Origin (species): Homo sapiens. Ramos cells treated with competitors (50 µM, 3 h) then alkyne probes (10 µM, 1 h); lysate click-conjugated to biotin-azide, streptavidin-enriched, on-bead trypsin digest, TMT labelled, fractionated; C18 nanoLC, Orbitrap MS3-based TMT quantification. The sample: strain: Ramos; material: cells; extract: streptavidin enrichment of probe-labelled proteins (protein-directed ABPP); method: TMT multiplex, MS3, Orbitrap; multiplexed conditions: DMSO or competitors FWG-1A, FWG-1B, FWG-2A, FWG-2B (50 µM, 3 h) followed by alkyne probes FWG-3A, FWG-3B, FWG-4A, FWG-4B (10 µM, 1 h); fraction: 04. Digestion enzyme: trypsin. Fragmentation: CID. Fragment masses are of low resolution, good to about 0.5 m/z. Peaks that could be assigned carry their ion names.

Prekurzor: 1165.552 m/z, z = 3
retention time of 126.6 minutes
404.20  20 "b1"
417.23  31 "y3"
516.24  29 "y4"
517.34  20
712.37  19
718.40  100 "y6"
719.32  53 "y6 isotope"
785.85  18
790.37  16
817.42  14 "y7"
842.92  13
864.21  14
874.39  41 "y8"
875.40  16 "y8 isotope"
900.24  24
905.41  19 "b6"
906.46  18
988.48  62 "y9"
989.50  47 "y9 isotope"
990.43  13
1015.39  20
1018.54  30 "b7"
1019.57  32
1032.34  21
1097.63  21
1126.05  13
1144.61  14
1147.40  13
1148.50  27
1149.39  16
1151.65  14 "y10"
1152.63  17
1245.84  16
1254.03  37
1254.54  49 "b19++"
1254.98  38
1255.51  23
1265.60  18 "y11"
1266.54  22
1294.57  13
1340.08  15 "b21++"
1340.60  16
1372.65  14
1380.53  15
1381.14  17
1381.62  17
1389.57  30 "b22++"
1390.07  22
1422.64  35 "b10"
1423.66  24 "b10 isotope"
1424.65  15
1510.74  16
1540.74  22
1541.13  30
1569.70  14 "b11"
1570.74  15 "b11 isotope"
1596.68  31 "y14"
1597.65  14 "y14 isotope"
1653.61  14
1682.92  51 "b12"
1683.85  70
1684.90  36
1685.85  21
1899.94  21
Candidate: [TMTpro]-VIGESDIM[Oxidation]QEFLSESDENYNGVSDVELR
Conf.: secure
PTMs: a TMTpro tag on the N-terminus and oxidation on M8
Theoretical neutral mass: 3493.6367 Da
Matched intensity: 48%
Backbone bonds with an ion: 15 of 27
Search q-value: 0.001
Source protein: Sorting nexin-27 (SNX27, Q96L92)
Protein's organism: Homo sapiens
Residues the ladder does not order: I2-D6, M8-E10, S13-E14, S15-E17, S23-D24, E26-R28